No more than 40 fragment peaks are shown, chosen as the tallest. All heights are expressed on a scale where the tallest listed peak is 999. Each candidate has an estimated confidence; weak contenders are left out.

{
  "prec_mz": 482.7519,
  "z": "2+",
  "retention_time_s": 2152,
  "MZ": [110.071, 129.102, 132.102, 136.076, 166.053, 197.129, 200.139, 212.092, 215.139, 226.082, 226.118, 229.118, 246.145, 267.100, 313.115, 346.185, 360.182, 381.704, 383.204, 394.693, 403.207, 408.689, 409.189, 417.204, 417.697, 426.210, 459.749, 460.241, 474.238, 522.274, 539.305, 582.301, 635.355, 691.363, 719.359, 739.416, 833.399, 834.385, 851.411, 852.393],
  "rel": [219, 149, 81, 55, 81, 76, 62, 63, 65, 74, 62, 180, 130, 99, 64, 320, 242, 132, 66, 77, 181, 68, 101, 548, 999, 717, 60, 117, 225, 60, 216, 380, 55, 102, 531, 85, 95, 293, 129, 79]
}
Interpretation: (pyro)-QNSIRHNL
Probability correct: 0.60
Next best: (pyro)-QNSLRHNL, 0.35
I/L variants: identical fragment masses.
Annotation (first sequence): {"417.20": "b7++", "719.36": "b6", "582.30": "b5", "360.18": "b6++", "474.24": "p-NH3++", "110.07": "H immonium", "539.31": "y4", "229.12": "y2-NH3", "246.15": "y2", "691.36": "a6", "833.40": "b7", "739.42": "y6", "132.10": "y1", "226.08": "b2", "408.69": "b7-NH3++", "383.20": "y3", "313.12": "b3", "522.27": "y4-NH3"}

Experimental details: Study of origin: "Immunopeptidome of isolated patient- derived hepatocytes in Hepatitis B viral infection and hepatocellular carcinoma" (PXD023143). Organism(s): Homo sapiens. Conditions of this sample: extract: HLA-I bound peptides (immunoprecipitation). The peptides were analyzed without enzymatic digestion. Instrument and fragmentation method: Orbitrap Fusion Lumos, HCD.